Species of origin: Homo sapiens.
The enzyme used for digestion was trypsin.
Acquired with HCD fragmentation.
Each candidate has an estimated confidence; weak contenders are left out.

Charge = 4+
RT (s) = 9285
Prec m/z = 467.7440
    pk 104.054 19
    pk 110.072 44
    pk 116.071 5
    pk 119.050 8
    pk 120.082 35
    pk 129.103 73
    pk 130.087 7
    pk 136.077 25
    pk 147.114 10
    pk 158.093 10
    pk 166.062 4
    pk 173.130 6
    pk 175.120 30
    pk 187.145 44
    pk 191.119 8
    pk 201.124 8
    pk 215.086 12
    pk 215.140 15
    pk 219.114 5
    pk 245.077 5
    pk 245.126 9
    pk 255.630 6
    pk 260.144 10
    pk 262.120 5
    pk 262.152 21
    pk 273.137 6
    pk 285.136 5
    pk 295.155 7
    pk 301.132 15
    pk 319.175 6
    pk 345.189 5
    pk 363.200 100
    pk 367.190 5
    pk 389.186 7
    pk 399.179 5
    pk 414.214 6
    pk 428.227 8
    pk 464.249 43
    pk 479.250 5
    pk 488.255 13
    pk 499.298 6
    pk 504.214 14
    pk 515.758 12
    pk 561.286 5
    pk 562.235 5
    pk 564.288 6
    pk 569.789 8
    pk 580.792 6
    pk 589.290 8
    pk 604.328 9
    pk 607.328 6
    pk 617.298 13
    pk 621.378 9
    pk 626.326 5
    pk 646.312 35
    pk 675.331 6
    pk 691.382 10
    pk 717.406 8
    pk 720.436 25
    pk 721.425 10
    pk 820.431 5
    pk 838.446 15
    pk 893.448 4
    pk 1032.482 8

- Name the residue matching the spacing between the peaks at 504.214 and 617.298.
  Taking the difference yields 113.084, in agreement with leucine or isoleucine (L/I), residue mass 113.084.

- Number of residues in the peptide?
  Length: 15 residues.

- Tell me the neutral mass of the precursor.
  1866.947 Da; that is (m/z − 1.00728) times 4.

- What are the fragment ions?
  104.054 is M immonium | 110.072 is H immonium | 120.082 is F immonium | 136.077 is Y immonium | 158.093 is y1-NH3 | 175.120 is y1 | 187.145 is int(LT-CO) | 215.140 is int(LT) | 245.077 is int(ED) | 245.126 is y2-NH3 | 260.144 is b2 | 262.120 is int(FN) | 262.152 is y2 | 273.137 is int(YH-CO) | 285.136 is int(HF) | 301.132 is int(YH) | 345.189 is y3-H2O | 363.200 is y3 | 389.186 is b3 | 399.179 is int(HFN) | 414.214 is int(LYH) | 464.249 is y4 | 479.250 is y8-H2O++ | 488.255 is y8++ | 504.214 is b4 | 515.758 is b8++ | 561.286 is int(LYHF) | 569.789 is y9++ | 589.290 is b9++ | 617.298 is b5 | 626.326 is y10++ | 646.312 is b10++ | 691.382 is y6 | 820.431 is y7-H2O | 838.446 is y7 | 893.448 is b7

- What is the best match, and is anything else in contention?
  MKEDILYHFNLTTSR
Reliability: 98%

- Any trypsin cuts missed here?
  Yes; the enzyme missed 1, after K2.

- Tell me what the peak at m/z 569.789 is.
  Peak m/z 569.789 -> y9++: the last 9 residues (YHFNLTTSR), charge 2+.

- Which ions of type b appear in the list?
  b2, b3, b4, b5, b7, b8, b9 and b10.

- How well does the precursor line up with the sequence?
  A theoretical m/z of 467.7397 puts the error at +9.1 ppm.